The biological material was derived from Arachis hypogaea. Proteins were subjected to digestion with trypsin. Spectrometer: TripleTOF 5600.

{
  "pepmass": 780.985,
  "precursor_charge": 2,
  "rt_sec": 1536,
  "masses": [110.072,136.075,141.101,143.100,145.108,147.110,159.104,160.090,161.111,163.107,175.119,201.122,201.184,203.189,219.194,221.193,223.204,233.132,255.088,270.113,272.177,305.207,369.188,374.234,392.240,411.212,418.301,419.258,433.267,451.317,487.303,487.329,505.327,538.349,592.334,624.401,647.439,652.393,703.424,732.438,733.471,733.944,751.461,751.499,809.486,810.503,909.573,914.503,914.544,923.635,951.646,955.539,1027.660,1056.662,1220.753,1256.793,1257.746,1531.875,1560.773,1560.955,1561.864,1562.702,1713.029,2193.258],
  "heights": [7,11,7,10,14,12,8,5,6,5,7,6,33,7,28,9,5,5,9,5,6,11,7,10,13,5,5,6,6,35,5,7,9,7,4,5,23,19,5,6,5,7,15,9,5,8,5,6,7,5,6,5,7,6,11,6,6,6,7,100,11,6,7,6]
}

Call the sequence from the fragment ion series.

The precursor, m/z 780.985 with charge state 2+, has neutral mass 1559.955 Da.

y-ion ladder, read starting at the C-terminus, from H2O plus a proton (19.018):
y1 451.317: +432.299 = K(+304.21)
y3 647.439: +196.122 = perhaps P + V (order unknown)
y4 810.503: +163.064 = Y
y5 909.573: +99.070 = V
The last y ion falls 651.39 short of MH+, which corresponds to a gap, not read here

b ions, from the N-terminus, starting at a proton (1.007):
b1 392.240: +391.233 = S with the terminal +304.21
b2 505.327: +113.087 = L/I
b3 652.393: +147.066 = F
b4 751.461: +99.068 = V
b5 914.544: +163.083 = Y
Taking water and the last b ion from MH+ leaves 628.41 = a gap, not read here

Together the steps give (itraq8)-SLFVY[196.122]K(itraq8), with each open stretch written as its mass. L = Leu or Ile.

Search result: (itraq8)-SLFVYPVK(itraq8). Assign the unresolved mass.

Gap 196.122 -> PV (196.121)
Its calculated mass is 1559.954 Da, and the precursor gives 1559.955.

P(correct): 99%
Peak assignments:
y1: 451.317
y3: 647.439
y4: 810.503
y5: 909.573
b1: 392.240
b2: 505.327
b3: 652.393
b4: 751.461
b5: 914.544
a3: 624.401
precursor: 1560.955
immonium Y: 136.075